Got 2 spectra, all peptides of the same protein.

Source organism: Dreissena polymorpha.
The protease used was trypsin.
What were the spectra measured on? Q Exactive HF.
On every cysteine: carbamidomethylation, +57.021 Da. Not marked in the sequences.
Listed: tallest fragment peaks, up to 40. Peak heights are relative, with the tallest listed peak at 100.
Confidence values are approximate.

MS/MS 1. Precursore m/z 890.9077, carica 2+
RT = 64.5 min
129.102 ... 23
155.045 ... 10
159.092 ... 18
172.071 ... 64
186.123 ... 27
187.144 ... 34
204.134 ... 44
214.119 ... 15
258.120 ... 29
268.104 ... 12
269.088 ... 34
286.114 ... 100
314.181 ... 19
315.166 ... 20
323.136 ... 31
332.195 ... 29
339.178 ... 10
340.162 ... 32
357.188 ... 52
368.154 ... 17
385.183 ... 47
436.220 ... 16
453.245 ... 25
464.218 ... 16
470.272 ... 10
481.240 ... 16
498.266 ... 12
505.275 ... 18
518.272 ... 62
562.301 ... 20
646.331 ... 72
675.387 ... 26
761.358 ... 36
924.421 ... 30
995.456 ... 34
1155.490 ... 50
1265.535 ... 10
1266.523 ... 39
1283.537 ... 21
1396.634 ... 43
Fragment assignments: 204.134 is y_2, 332.195 is y_3, 518.272 is y_4, 646.331 is y_6, 761.358 is y_7, 924.421 is y_8, 995.456 is y_9, 1155.490 is y_10, 1283.537 is y_11, 1396.634 is y_12, 172.071 is b_2, 286.114 is b_3, 385.183 is b_4, 498.266 is b_5, 129.102 is y_1-18, 186.123 is y_2-18, 314.181 is y_3-18, 315.166 is y_3-17, 1265.535 is y_11-18, 1266.523 is y_11-17, 155.045 is b_2-17, 268.104 is b_3-18, 269.088 is b_3-17, 368.154 is b_4-17, 481.240 is b_5-17, 258.120 is a_3, 357.188 is a_4, 470.272 is a_5, 214.119 is int NV, 159.092 is immonium W
Best candidate: GNNVLQCAYDGAWQGK
Confidence: confident, 99%

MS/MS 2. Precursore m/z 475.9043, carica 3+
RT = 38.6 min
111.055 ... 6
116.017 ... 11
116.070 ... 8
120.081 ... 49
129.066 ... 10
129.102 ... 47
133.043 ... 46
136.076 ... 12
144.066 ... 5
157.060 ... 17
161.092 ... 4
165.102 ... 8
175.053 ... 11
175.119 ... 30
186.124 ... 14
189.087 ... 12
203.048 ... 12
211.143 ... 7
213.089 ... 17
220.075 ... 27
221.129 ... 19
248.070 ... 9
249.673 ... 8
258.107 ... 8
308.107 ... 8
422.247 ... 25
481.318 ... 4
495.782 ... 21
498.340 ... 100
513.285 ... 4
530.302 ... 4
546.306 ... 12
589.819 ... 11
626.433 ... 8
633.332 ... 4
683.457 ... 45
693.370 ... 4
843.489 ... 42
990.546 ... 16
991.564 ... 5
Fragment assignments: 175.119 is y_1, 498.340 is y_4, 249.673 is y_4^2+, 626.433 is y_5, 683.457 is y_6, 843.489 is y_7, 422.247 is y_7^2+, 990.546 is y_8, 495.782 is y_8^2+, 546.306 is y_9^2+, 589.819 is y_10^2+, 633.332 is y_11^2+, 248.070 is b_2, 481.318 is y_4-17, 133.043 is a_1, 220.075 is a_2, 161.092 is int ST-28, 186.124 is int GK, 189.087 is int ST, 211.143 is int PL, 308.107 is int FC, 120.081 is immonium F
Best candidate: CSSTFCGKPLLR
Confidence: confident, 99%

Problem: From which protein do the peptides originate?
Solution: Sushi, von Willebrand factor type A, EGF and pentraxin domain-containing protein 1 (DPMN_082738, A0A9D3Y9T2).